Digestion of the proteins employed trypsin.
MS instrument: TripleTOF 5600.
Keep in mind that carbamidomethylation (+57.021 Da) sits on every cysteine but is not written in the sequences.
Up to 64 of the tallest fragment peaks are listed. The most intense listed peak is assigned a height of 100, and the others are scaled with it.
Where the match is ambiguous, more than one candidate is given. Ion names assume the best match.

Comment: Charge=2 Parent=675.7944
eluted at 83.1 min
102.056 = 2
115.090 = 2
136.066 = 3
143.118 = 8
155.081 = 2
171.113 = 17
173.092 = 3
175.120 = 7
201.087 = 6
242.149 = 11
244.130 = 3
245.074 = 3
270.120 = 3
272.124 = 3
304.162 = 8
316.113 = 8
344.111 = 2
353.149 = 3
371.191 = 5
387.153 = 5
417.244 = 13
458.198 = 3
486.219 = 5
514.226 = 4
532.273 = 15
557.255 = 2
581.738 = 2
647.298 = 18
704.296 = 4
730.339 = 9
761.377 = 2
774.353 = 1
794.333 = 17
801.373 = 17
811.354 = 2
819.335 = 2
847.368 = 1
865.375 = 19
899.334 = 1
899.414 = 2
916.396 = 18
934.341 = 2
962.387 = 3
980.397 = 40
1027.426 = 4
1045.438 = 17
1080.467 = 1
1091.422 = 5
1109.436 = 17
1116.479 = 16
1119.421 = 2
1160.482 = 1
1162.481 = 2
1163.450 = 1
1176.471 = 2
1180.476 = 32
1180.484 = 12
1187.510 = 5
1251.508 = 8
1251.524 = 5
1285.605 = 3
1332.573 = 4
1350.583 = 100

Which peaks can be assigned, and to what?
143.118 -> a2; 171.113 -> b2; 173.092 -> AE-CO internal; 175.120 -> y1; 201.087 -> AE internal; 242.149 -> b3; 272.124 -> AAE internal; 304.162 -> y2; 316.113 -> AED internal; 371.191 -> b4; 387.153 -> AAED internal; 417.244 -> y3; 486.219 -> b5; 532.273 -> y4; 557.255 -> b6; 581.738 -> y10-H2O²⁺; 647.298 -> y5; 704.296 -> b7; 730.339 -> y6-CH4SO; 794.333 -> y6; 801.373 -> y7-CH4SO; 847.368 -> y7-H2O; 865.375 -> y7; 916.396 -> y8-CH4SO; 934.341 -> b9; 962.387 -> y8-H2O; 980.397 -> y8; 1045.438 -> y9-CH4SO; 1091.422 -> y9-H2O; 1109.436 -> y9; 1116.479 -> y10-CH4SO; 1163.450 -> y10-NH3; 1176.471 -> b11; 1180.476 -> y10; 1187.510 -> y11-CH4SO; 1251.508 -> y11; 1350.583 -> precursor

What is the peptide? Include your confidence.
#1 VAAEDAM[+15.9949]DDIER: 99%

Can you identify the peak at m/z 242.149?
At m/z 242.149: b3, corresponding to the first 3 residues (VAA), charge 1+.